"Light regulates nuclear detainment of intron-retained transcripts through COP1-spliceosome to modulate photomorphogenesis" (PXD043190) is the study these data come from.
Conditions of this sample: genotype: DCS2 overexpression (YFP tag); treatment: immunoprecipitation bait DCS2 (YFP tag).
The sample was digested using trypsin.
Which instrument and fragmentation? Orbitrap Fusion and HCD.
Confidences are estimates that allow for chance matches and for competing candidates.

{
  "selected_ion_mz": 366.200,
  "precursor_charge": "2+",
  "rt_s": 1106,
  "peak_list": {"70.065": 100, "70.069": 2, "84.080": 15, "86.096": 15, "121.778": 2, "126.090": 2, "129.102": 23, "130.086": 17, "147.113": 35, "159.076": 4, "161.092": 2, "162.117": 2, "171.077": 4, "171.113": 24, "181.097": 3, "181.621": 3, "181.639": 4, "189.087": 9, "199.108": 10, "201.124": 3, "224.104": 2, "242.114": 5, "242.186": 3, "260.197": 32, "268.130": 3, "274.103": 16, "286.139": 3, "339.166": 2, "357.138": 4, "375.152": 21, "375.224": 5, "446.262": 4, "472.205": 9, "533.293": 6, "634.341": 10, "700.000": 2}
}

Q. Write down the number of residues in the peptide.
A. Peptide length = 7 residues.

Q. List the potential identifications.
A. PTSADIK [99%]

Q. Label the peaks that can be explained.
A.
m/z 70.065: Imm-P
m/z 84.080: Imm-K-NH3
m/z 86.096: Imm-L/I
m/z 129.102: y1-H2O+
m/z 130.086: y1-NH3+
m/z 147.113: y1+
m/z 159.076: internal SA
m/z 161.092: internal TS-CO
m/z 171.077: internal TS-H2O
m/z 171.113: a2+
m/z 181.097: b2-H2O+
m/z 189.087: internal TS
m/z 199.108: b2+
m/z 242.186: y2-H2O+
m/z 260.197: y2+
m/z 268.130: b3-H2O+
m/z 274.103: internal SAD
m/z 286.139: b3+
m/z 339.166: b4-H2O+
m/z 375.152: internal TSAD
m/z 375.224: y3+
m/z 446.262: y4+
m/z 472.205: b5+
m/z 533.293: y5+
m/z 634.341: y6+

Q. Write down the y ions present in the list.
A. y1, y2, y3, y4, y5 and y6.

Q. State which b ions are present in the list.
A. b2, b3 and b5.

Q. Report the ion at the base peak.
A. The ion Imm-P accounts for m/z 70.065: the immonium ion of proline.

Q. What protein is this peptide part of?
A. Large ribosomal subunit protein P2y (RPP2B, Q9SLF7), residues 18 to 24 (other genes whose proteins hold it: 3).